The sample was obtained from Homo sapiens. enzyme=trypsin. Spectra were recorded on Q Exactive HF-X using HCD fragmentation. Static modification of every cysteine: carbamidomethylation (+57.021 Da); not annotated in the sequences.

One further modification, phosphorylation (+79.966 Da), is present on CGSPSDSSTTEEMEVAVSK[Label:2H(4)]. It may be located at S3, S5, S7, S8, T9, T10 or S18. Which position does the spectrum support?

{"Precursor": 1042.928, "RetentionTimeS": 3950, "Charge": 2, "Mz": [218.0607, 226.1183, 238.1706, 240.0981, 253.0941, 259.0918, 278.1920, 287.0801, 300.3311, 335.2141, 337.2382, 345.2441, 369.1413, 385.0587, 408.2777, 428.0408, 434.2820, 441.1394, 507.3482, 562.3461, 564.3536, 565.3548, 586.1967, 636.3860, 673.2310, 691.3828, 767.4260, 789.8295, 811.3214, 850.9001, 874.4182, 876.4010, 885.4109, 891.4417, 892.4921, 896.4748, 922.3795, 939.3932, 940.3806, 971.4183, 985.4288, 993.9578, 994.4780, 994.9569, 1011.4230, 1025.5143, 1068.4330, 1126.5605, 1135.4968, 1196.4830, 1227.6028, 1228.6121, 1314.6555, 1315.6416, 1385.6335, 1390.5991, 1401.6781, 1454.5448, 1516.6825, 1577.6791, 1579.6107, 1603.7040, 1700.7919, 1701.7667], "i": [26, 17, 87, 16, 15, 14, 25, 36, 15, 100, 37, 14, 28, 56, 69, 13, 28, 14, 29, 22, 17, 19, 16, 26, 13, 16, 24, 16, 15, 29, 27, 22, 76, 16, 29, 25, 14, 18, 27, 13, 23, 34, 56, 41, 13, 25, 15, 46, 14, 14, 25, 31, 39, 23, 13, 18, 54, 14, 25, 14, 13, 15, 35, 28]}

b3 at 385.0587, y16^2 at 850.9001 and y16 at 1700.7919 will fit S3 but will not fit S5. S3, not S7, is consistent with b3 at 385.0587, y13 at 1401.6781 and y16 at 1700.7919. It is S3, and not S8, that fits b3 at 385.0587, y12 at 1314.6555 and y13 at 1401.6781. S3 is the site: CGS[Phospho]PSDSSTTEEMEVAVSK[Label:2H(4)].

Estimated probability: 99%
Annotated peaks: 218.0607 [b2], 238.1706 [y2], 259.0918 [internal EE], 287.0801 [b3-98], 337.2382 [y3], 385.0587 [b3], 408.2777 [y4], 507.3482 [y5], 586.1967 [b6-98], 636.3860 [y6], 673.2310 [b7-98], 767.4260 [y7], 850.9001 [y16^2], 885.4109 [y17-98^2], 896.4748 [y8], 1025.5143 [y9], 1126.5605 [y10], 1227.6028 [y11], 1228.6121 [y11 M+1], 1314.6555 [y12], 1401.6781 [y13], 1516.6825 [y14], 1579.6107 [b15-98], 1603.7040 [y15], 1700.7919 [y16]